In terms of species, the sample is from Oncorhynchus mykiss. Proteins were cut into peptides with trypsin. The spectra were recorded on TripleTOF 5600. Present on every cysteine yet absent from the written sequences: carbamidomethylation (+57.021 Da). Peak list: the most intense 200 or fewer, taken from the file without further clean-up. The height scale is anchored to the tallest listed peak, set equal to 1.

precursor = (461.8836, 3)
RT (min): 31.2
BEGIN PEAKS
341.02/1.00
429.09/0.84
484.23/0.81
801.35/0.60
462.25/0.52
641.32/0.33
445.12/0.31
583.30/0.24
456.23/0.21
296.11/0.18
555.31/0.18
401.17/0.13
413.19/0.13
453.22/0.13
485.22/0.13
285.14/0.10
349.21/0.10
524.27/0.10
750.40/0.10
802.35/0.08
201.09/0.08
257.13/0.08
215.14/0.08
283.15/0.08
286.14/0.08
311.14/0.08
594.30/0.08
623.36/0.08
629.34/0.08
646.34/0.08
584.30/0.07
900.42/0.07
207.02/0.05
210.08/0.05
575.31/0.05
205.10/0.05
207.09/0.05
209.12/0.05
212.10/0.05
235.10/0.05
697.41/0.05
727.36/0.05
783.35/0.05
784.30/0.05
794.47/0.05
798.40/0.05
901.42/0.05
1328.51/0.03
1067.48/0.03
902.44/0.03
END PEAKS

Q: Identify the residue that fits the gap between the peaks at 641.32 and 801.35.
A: Difference 160.03, in line with cysteine (C) with carbamidomethylation (residue mass 160.03).

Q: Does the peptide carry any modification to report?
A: Modifications to report: none.

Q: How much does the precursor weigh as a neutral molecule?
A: Taking the proton mass 1.00728 off the m/z and then multiplying by 3 gives 1382.629 Da.

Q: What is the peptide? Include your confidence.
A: HFAGAVCYETTK (prob. 99%)

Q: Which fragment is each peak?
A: 484.23: b5; 801.35: y6; 641.32: y5; 583.30: b6; 555.31: a6; 401.17: y6(2+); 413.19: b4; 285.14: b2; 349.21: y3; 802.35: y6 isotope; 257.13: a2; 283.15: b6-H2O(2+); 900.42: y7; 783.35: y6-H2O; 901.42: y7 isotope

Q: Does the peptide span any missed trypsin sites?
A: No missed sites.

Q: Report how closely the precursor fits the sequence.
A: Computed m/z 461.8836, giving +0.1 ppm error.